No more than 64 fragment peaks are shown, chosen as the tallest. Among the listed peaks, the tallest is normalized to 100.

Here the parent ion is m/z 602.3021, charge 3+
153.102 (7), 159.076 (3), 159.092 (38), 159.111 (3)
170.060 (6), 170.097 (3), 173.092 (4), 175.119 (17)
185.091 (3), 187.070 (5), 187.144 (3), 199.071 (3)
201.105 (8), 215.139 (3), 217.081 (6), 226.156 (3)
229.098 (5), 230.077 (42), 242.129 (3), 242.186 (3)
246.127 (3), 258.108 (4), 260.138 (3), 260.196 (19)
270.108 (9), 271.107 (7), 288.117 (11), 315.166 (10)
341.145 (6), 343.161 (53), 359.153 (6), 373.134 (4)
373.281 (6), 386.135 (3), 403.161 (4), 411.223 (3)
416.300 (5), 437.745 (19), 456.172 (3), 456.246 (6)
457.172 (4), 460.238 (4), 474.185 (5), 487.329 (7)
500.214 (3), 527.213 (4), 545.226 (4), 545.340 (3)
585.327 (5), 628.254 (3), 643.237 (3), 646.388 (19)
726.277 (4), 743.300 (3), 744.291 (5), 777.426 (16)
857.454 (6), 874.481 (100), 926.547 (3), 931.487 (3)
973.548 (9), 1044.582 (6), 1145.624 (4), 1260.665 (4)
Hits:
* WTDAADTAVPMTELKR 99%
PTMs: none
Chemical formula: C78H125N21O26S
Order taken from the database: W1-D3, L14-K15
Ion assignments:
m/z 159.076: DA-CO internal
m/z 159.092: immonium W
m/z 173.092: TA internal
m/z 175.119: y(1)
m/z 187.070: DA internal
m/z 199.071: TD-H2O internal
m/z 201.105: PM-CO internal
m/z 217.081: TD internal
m/z 229.098: PM internal
m/z 242.186: LK internal
m/z 258.108: DAA internal
m/z 260.138: a(2)
m/z 270.108: TDA-H2O internal
m/z 288.117: TDA internal
m/z 359.153: TDAA internal
m/z 373.134: DAAD internal
m/z 403.161: b(3)
m/z 416.300: y(3)
m/z 437.745: y(7)++
m/z 545.340: y(4)
m/z 646.388: y(5)
m/z 743.300: b(7)-H2O
m/z 777.426: y(6)
m/z 857.454: y(7)-NH3
m/z 874.481: y(7)
m/z 973.548: y(8)
m/z 1044.582: y(9)
m/z 1145.624: y(10)
m/z 1260.665: y(11)

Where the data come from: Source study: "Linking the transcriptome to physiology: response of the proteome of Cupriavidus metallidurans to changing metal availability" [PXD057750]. This sample is of Cupriavidus metallidurans CH34 origin. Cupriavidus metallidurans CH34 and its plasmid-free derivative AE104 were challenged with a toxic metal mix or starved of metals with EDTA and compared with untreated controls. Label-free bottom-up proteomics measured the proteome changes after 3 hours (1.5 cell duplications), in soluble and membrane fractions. Sample conditions: medium: Tris-buffered mineral salt medium with sodium gluconate. Digestion: trypsin. Instrument: Orbitrap Exploris 480 (fragmentation by HCD).